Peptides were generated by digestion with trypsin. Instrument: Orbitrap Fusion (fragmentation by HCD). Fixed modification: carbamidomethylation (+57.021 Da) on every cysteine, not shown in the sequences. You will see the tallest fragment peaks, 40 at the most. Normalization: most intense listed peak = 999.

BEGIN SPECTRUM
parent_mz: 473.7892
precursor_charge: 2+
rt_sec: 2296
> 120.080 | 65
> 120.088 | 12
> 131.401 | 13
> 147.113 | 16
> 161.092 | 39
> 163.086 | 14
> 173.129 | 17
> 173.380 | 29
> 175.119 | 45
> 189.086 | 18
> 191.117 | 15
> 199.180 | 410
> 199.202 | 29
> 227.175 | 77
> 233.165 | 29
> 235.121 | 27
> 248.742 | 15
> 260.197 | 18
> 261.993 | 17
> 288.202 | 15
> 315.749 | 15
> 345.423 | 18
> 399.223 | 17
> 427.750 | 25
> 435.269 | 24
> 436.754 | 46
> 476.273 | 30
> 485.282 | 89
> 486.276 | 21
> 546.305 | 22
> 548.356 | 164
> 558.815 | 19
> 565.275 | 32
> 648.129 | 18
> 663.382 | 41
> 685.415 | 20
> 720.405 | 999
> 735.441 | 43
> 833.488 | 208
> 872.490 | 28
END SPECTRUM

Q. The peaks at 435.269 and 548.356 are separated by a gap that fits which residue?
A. Difference 113.087, in line with leucine or isoleucine (L/I) (residue mass 113.084).

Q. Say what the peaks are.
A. y6 = 720.405 | a2 = 199.180 | y7 = 833.488 | y4 = 548.356 | b2 = 227.175 | F immonium = 120.080 | y1 = 175.119 | y5 = 663.382 | y3 = 435.269 | b4 = 399.223 | y2 = 288.202

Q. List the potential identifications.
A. IIGN(deam)LFIR
Estimated confidence: 99%
Lower-ranked matches: none found

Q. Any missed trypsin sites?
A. No missed cleavages.

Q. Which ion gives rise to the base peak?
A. Peak at m/z 720.405, assigned y6: the last 6 residues (GNLFIR), charge 1+.